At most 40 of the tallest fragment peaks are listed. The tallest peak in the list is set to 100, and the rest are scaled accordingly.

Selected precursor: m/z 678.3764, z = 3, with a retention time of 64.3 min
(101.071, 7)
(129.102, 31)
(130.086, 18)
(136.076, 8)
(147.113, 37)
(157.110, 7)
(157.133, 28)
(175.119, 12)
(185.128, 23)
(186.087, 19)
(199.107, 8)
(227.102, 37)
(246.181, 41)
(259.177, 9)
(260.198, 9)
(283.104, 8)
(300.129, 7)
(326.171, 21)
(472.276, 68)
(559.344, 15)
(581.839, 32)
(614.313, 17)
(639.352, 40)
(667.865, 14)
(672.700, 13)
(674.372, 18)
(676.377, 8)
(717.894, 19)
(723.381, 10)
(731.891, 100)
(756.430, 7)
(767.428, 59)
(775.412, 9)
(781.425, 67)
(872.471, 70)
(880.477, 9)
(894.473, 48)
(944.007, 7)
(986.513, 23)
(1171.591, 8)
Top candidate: RPLRPQVVTDDGQVPEVK (prob. 90%)
Mods: none
Formula: C88H149N27O28
Monoisotopic mass: 2032.1065 Da
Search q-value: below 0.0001
Source protein: Adipocyte plasma membrane-associated protein (Apmap, Q9D7N9)
Location: 11-28
Precursor neutral mass: 2032.107 Da
Interpreted peaks: 101.071 = Imm-Q; 129.102 = y1-H2O; 130.086 = y1-NH3; 147.113 = y1; 175.119 = b3-H2O(2+); 186.087 = internal-GQ; 199.107 = internal-PE-CO; 227.102 = internal-PE; 246.181 = y2; 326.171 = internal-VPE; 472.276 = y4; 581.839 = b10(2+); 639.352 = b11(2+); 667.865 = b12(2+); 672.700 = precursor-NH3(3+); 723.381 = b13-NH3(2+); 731.891 = b13(2+); 756.430 = y7; 781.425 = b14(2+); 894.473 = b16(2+); 944.007 = b17(2+)

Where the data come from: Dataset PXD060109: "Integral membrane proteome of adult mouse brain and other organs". The sample was sourced from Mus musculus. Experimental condition: genotype: wild type; material: spleen; extract: integral membrane fraction (carbonate-extracted); time: adult. Digested with trypsin.